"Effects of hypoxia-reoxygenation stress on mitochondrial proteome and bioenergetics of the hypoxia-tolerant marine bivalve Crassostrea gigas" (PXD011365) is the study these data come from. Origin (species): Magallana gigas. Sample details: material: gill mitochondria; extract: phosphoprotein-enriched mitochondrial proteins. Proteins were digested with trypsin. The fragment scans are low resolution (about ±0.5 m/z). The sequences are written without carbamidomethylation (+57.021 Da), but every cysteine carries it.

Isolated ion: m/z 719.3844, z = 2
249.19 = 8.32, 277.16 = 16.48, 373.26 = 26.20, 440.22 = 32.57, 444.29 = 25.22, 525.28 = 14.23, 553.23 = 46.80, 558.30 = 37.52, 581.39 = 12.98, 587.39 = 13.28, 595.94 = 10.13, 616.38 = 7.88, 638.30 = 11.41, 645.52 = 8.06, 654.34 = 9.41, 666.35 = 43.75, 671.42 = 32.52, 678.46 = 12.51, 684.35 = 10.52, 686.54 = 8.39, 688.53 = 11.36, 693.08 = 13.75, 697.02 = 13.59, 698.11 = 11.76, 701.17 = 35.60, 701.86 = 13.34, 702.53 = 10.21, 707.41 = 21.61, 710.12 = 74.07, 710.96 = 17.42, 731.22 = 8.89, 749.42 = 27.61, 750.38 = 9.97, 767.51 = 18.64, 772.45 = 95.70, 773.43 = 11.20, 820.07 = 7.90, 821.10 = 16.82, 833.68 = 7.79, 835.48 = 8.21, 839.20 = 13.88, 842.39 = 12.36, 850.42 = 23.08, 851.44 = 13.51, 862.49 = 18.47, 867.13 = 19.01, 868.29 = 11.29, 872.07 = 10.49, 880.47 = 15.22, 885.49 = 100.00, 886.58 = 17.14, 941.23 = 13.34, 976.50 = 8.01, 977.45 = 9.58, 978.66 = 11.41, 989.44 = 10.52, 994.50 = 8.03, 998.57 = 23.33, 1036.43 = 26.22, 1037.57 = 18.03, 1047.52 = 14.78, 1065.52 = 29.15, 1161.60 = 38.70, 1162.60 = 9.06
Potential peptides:
1. FEYIITLNAPEK: 99%
Molecular formula: C68H104N14O20; Error: -0.6 ppm; Backbone bonds with an ion: 8 of 11; Measured neutral mass: 1436.754 Da
Peak annotations: y8 = 885.49; y7 = 772.45; precursor-H2O²⁺ = 710.12; b4 = 553.23; b5 = 666.35; y10 = 1161.60; y5 = 558.30; b3 = 440.22; y6 = 671.42; b9 = 1065.52; b6-H2O = 749.42; y3 = 373.26; y4 = 444.29; y9 = 998.57; b6 = 767.51; b7-H2O = 862.49; y8 isotope = 886.58; b2 = 277.16; b7 = 880.47; b9-H2O = 1047.52; a4 = 525.28; y10²⁺ = 581.39; a5 = 638.30; y7 isotope = 773.43; b6-H2O isotope = 750.38; b8-NH3 = 977.45; y6-NH3 = 654.34; a2 = 249.19; b8 = 994.50; b8-H2O = 976.50